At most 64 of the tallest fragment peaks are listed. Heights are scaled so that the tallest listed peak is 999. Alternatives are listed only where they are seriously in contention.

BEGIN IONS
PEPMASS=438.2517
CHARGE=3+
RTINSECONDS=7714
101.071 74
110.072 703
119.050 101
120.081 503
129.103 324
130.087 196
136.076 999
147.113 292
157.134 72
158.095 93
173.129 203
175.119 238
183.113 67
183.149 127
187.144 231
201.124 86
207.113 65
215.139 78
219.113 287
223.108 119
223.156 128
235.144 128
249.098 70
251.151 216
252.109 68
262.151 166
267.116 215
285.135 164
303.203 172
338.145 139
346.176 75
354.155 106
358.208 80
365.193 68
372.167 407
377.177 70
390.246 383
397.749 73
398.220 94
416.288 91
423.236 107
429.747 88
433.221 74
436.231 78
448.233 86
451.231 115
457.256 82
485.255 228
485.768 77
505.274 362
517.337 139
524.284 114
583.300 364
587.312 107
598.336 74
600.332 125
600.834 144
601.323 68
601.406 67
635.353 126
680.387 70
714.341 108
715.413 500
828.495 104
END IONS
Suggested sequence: ISFHLPIN(deam)SRK
Posterior probability: 0.99
Mods: deamidation on N8
Elemental formula: C60H97N17O16
Precursor error: +2.5 ppm
Intensity explained: 45%
Organism: Homo sapiens
Measured neutral mass: 1311.733 Da
Interpreted peaks:
- imm. H, 110.072
- imm. F, 120.081
- y1-H2O, 129.103
- y1-NH3, 130.087
- y1, 147.113
- a2, 173.129
- b2-H2O, 183.113
- b2, 201.124
- int SFH-H2O, 354.155
- y6^2+, 358.208
- int SFH, 372.167
- y3, 390.246
- int FHL, 398.220
- a4, 457.256
- b4, 485.255
- y4, 505.274
- b5, 598.336
- y10^2+, 600.332
- y10^2+ isotope, 600.834
- y6, 715.413
- y7, 828.495

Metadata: Sample from Homo sapiens. Sample conditions: material: cells; extract: HLA class I bound peptides (immunoprecipitation); fraction: SCX fraction 3. Fragment ions were generated by HCD.